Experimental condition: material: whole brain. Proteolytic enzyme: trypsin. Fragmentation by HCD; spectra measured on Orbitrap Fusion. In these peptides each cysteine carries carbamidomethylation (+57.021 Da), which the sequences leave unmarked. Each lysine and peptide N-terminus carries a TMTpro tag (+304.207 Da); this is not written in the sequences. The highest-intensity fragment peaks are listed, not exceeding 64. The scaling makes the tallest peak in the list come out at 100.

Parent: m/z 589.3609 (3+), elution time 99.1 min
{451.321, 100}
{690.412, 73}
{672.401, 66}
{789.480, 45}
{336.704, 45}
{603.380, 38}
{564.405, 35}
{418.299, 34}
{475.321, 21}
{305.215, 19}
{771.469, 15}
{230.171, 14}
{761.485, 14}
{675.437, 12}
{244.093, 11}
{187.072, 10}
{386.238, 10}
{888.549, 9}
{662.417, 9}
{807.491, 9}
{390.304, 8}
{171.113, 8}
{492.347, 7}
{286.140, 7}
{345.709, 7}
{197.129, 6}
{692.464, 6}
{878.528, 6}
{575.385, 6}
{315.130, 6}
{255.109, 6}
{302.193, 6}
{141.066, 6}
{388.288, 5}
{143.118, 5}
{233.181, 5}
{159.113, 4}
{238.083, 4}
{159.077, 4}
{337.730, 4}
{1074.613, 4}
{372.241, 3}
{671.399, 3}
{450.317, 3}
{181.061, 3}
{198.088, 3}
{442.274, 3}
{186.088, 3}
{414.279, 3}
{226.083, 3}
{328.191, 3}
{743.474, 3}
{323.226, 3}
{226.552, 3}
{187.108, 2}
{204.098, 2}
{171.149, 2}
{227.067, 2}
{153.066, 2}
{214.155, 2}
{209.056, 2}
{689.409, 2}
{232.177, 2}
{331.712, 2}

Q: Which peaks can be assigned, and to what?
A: 451.32 -> y1 +K, 564.41 -> y2 +L, 692.46 -> y3 +Q, 807.49 -> y4 +D, 878.53 -> y5 +A, 418.30 -> b1 +L, 475.32 -> b2 +G, 603.38 -> b3 +Q, 690.41 -> b4 +S, 789.48 -> b5 +V, 888.55 -> b6 +V, 1074.61 -> b8 +AD, 675.44 -> y3-NH3, 672.40 -> b4-H2O, 771.47 -> b5-H2O, 390.30 -> a1, 575.39 -> a3, 662.42 -> a4, 761.49 -> a5, 143.12 -> internal VA-CO, 159.08 -> internal AD-CO, 159.11 -> internal SV-CO, 171.11 -> internal VA, 186.09 -> internal GQ, 187.07 -> internal AD, 187.11 -> internal SV, 244.09 -> internal DQ, 286.14 -> internal VAD, 315.13 -> internal ADQ, 305.22 -> whole tag

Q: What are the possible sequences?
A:
- LGQSVVADQLK - 0.99

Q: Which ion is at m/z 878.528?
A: Identity of m/z 878.528: y5 - the last 5 residues (ADQLK), charge 1+.

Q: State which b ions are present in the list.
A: b1, b2, b3, b4, b5, b6 and b8.

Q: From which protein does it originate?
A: Adenylate cyclase type 9 (Adcy9, M0R5U4), residues 554 to 564 (shared; other genes: 1).